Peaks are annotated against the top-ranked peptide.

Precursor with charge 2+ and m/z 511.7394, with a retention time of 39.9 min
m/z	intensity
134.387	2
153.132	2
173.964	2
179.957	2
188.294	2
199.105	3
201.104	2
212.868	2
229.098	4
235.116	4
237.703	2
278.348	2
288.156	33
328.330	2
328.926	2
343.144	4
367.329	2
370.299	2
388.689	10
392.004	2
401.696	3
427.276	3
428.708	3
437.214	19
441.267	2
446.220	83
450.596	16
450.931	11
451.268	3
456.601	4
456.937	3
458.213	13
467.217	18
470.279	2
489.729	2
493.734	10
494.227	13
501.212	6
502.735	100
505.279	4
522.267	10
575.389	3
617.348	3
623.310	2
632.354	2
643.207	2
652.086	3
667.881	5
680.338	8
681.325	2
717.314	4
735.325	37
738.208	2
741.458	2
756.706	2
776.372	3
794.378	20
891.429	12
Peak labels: [(288.156, "y3+ +PTA"), (522.267, "y5+ +PH"), (623.310, "y6+ +T"), (680.338, "y7+ +G"), (794.378, "y8+ +N"), (891.429, "y9+ +P"), (446.220, "y9++"), (229.098, "b2+ +MP"), (343.144, "b3+ +N"), (501.212, "b5+ +GT"), (735.325, "b7+ +PH"), (467.217, "b9++ +PT"), (776.372, "y8-H2O+"), (388.689, "y8-H2O++"), (437.214, "y9-H2O++"), (717.314, "b7-H2O+"), (458.213, "b9-H2O++"), (201.104, "a2+"), (502.735, "precursor-H2O++")]
What it could be:
1. MPNGTPHPTA [firm]
Modified residues: none; Chemical formula: C43H67N13O14S; Matched intensity: 73%; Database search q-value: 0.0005; Species: Homo sapiens; Precursor neutral mass: 1021.464 Da; Residues the ladder does not order: P6-H7, P8-T9

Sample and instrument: The origin of the sample is Homo sapiens. The sample: material: peripheral blood mononuclear cells; clinical group: acute myeloid leukemia; extract: HLA-bound peptides (immunoprecipitation). No protease digestion was performed before the peptides were measured. Fragmentation mode: CID.